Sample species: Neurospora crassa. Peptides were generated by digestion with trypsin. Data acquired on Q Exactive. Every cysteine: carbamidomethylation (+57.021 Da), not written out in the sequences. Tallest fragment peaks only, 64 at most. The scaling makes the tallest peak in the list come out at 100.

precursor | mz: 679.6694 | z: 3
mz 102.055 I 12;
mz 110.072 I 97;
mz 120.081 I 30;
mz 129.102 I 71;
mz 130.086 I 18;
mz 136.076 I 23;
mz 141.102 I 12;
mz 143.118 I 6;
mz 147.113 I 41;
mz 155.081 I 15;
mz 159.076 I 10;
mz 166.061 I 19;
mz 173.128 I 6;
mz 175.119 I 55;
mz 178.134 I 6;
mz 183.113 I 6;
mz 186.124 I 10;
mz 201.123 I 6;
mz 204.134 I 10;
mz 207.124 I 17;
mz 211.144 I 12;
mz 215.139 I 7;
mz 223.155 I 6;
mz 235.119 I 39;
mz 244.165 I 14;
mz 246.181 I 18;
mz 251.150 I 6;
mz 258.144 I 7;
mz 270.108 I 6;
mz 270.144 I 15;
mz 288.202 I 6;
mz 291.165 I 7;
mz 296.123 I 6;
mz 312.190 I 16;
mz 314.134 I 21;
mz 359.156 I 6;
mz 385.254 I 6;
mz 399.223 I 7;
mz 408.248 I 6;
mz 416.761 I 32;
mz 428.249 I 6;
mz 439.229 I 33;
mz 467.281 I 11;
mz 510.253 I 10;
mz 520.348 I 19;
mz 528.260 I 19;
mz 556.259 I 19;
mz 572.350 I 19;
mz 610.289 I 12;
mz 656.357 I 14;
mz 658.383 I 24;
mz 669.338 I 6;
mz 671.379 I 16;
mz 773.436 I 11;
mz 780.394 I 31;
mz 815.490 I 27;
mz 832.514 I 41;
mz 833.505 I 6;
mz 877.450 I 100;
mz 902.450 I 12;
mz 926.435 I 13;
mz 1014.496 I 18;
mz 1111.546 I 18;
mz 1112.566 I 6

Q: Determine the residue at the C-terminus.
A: Arginine, R.

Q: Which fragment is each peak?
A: 102.06 is imm. E | 110.07 is imm. H | 136.08 is imm. Y | 173.13 is a2 | 175.12 is y1 | 183.11 is b2-H2O | 201.12 is b2 | 258.14 is GLS internal | 270.14 is b3-H2O | 439.23 is y8(2+) | 528.26 is a5 | 556.26 is b5 | 610.29 is y5 | 669.34 is b6 | 780.39 is y7 | 877.45 is y8 | 926.44 is b8 | 1014.50 is y9 | 1111.55 is y10

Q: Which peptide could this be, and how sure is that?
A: LSSMHIQEPHPGLSNAYR [0.99]

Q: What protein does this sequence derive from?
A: Vacuolar protein sorting-associated protein 17 (NCU07020, Q7S9B5), residues 368 to 385.